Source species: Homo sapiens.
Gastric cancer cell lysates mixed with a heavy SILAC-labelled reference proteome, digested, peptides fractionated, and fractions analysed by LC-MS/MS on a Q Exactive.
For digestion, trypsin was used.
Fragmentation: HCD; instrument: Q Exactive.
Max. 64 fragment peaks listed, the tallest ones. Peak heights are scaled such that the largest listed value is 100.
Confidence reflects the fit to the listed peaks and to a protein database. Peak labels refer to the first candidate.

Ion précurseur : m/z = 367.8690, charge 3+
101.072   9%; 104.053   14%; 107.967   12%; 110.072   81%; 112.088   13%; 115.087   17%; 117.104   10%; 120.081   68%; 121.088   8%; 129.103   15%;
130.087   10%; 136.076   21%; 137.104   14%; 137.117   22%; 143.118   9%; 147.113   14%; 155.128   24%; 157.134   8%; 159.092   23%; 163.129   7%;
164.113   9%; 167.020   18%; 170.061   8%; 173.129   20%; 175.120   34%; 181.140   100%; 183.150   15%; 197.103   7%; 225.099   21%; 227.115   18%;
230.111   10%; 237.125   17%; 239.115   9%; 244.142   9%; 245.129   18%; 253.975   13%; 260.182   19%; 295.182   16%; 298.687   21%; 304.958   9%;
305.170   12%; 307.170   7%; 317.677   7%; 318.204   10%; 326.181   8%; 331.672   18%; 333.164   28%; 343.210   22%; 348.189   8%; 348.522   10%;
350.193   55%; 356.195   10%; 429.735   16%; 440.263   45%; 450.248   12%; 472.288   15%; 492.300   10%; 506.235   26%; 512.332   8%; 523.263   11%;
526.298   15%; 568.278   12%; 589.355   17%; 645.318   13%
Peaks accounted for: 175.12 (y1 +R); 343.21 (y3 +PA); 440.26 (y4 +P); 298.69 (y5++ +R); 356.20 (y6++ +D); 429.74 (y7++ +F); 244.14 (b2 +SR); 506.24 (b4 +FD); 331.67 (b5++ +R); 326.18 (y3-NH3); 227.12 (b2-NH3); 645.32 (b5-NH3); 112.09 (R-NH3 immonium); 120.08 (F immonium)
Interpretation: SRFDRPPAR
P(correct): 0.99
Mods: none | Elemental formula: C47H76N18O13 | Monoisotopic mass: 1100.5839 Da | Mass error: +1.1 ppm | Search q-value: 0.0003 | Source protein: Serine/arginine-rich splicing factor 7 (SRSF7, Q16629) | Protein positions: 89-97 | Precursor neutral mass: 1100.585 Da | Order not fixed by the main ion series: S1-R2, P7-A8